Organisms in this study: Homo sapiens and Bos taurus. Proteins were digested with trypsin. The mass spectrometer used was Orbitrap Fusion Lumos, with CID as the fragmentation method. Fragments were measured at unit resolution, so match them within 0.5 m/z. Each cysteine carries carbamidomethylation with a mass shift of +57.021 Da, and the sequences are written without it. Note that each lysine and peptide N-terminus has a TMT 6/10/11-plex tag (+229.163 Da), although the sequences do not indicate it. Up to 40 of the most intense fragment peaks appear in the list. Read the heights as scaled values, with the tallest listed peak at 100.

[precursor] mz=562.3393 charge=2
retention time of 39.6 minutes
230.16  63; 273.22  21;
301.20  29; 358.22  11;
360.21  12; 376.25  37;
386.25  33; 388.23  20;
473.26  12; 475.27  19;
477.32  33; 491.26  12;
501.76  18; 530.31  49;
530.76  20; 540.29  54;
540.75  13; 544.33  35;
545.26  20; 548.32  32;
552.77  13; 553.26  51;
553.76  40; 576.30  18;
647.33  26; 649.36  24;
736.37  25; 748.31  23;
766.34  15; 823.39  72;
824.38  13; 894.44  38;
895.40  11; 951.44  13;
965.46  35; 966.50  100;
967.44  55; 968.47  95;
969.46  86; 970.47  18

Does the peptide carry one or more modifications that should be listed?
Nope.

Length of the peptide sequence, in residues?
The peptide is 7 residues long.

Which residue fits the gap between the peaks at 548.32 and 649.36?
For a gap of 101.04, the match is threonine (T), with residue mass 101.05.

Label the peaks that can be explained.
y6 at 823.39, precursor-H2O++ at 553.26, y1 at 376.25, y2 at 477.32, y3 at 548.32, b1 at 301.20, b5 at 647.33, y5 at 736.37, y4 at 649.36, b6 at 748.31, a1 at 273.22, b2 at 388.23, b3 at 475.27, b4 at 576.30, y6 M+1 at 824.38, a2 at 360.21, y1-H2O at 358.22

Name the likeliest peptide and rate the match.
ASSTATK
Certainty: 99%

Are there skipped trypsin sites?
None.

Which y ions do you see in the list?
y1, y2, y3, y4, y5 and y6.

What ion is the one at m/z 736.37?
The peak at m/z 736.37 belongs to y5, i.e. the last 5 residues (STATK), charge 1+.